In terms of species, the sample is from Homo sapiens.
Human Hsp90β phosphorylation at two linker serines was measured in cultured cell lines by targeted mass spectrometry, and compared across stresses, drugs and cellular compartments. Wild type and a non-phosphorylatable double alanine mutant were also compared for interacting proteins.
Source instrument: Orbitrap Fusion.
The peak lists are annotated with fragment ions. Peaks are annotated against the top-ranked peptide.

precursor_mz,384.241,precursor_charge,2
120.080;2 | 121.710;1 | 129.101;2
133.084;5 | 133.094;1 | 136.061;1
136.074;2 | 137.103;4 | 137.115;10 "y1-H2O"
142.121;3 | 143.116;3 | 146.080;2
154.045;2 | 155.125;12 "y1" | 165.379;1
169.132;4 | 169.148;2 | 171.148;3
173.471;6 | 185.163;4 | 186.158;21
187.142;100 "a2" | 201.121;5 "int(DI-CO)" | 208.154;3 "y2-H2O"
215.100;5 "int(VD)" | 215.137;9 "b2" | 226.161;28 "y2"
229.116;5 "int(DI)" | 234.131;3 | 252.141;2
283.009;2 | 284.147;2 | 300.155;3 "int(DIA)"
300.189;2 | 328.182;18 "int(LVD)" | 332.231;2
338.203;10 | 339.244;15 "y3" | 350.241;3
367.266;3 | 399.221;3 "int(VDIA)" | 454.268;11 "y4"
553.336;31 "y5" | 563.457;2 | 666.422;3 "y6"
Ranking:
#1 TLVDIAK[Label:13C(6)15N(2)] | 0.50
#2 TLVDLAK[Label:13C(6)15N(2)] | 0.50
I/L variants: identical fragment masses.
Neutral mass: 766.467 Da